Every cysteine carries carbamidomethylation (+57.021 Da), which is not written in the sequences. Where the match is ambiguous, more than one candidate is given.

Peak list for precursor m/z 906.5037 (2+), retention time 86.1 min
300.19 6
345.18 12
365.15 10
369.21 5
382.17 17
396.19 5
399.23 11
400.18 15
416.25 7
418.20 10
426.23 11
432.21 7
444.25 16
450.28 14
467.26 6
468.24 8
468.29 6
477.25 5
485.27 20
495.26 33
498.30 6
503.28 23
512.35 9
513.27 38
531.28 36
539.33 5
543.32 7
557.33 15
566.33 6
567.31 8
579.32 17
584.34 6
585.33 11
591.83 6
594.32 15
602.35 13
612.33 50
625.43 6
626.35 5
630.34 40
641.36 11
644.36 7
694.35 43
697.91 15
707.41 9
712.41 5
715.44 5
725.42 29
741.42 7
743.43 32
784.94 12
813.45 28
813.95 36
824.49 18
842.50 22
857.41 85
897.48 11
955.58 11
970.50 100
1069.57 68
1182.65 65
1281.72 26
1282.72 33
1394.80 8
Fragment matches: 450.28 -> y3+; 579.32 -> y4+; 694.35 -> y5+; 857.41 -> y6+; 970.50 -> y7+; 1069.57 -> y8+; 1182.65 -> y9+; 591.83 -> y9++; 1281.72 -> y10+; 641.36 -> y10++; 1394.80 -> y11+; 697.91 -> y11++; 741.42 -> y12++; 784.94 -> y13++; 813.45 -> y14++; 418.20 -> b5+; 531.28 -> b6+; 630.34 -> b7+; 743.43 -> b8+; 842.50 -> b9+; 955.58 -> b10+; 400.18 -> b5-H2O+; 513.27 -> b6-H2O+; 612.33 -> b7-H2O+; 725.42 -> b8-H2O+; 824.49 -> b9-H2O+; 503.28 -> a6+; 602.35 -> a7+; 300.19 -> internal SLV; 345.18 -> internal GSSL; 813.95 -> y14++ isotope; 1282.72 -> y10+ isotope
Potential peptides:
1. SVGSSLVLVLYDEFKR | 99%
Modifications: none | Formula: C83H134N20O25 | Precursor mass error: +5.5 ppm | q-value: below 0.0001 | Neutral mass: 1810.993 Da | Order taken from the database: S1-V2, F14-R16

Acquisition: The biological source of the sample is Adineta vaga. The sample: material: whole animal soluble protein extract. Protein digestion was performed with trypsin. Mass spectrometer: timsTOF Pro.